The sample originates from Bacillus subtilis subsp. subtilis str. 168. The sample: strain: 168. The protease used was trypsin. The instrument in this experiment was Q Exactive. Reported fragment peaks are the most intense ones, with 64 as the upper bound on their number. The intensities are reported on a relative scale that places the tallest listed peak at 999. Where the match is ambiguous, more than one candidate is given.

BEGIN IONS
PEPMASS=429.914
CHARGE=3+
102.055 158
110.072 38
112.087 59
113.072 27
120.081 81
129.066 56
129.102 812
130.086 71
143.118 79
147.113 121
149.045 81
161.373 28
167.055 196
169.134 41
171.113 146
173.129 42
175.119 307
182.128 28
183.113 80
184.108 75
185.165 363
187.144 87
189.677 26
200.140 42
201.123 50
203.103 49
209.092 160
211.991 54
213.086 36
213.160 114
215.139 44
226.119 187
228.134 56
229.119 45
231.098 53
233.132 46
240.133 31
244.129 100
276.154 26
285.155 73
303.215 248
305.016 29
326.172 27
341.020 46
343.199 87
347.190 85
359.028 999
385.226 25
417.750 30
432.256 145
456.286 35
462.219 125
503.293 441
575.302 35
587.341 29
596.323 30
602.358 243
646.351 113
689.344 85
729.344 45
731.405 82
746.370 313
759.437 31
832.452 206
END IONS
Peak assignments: 102.055 -> immonium E, 112.087 -> immonium R-NH3, 175.119 -> y1, 226.119 -> b2-H2O, 244.129 -> b2, 303.215 -> y2, 326.172 -> b3-NH3, 343.199 -> b3, 432.256 -> y3, 456.286 -> b4, 503.293 -> y4, 602.358 -> y5, 731.405 -> y6, 832.452 -> y7
Peptide call: DKVLTEVAEKR [95%]
Calculated mass: 1286.7194 Da; Bond coverage: 9 of 10; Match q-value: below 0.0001